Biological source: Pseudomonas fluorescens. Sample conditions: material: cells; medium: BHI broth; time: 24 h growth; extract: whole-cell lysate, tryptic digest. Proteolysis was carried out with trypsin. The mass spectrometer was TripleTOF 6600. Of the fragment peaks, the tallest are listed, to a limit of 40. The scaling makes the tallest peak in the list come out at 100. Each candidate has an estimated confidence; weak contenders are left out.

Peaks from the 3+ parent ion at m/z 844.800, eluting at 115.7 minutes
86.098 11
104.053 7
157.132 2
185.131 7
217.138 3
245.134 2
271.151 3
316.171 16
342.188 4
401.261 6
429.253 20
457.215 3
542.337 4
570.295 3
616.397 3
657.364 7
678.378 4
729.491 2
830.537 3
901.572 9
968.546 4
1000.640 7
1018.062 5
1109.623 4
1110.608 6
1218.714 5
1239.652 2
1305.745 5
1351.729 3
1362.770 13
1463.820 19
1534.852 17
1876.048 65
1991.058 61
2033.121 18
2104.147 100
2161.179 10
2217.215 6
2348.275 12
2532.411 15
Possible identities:
#1 LAMIIDPMLATGSSMVATIDLLKK (confidence 99%)
Mods: none | Intensity explained: 84% | Backbone bonds with an ion: 15 of 23 | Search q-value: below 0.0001 | Residues whose order the peaks leave open: L1-A2, P7-L9, S14-M15, D20-K24
Ions assigned: 616.397 y5, 729.491 y6, 830.537 y7, 901.572 y8, 1000.640 y9, 1218.714 y11, 1305.745 y12, 1362.770 y13, 1463.820 y14, 1534.852 y15, 1876.048 y18, 1991.058 y19, 2104.147 y20, 2217.215 y21, 2348.275 y22, 185.131 b2, 316.171 b3, 429.253 b4, 542.337 b5, 657.364 b6, 157.132 a2, 401.261 a4, 217.138 int(MI-CO), 245.134 int(MI), 342.188 int(PML), 457.215 int(IDPM), 86.098 imm L/I, 104.053 imm M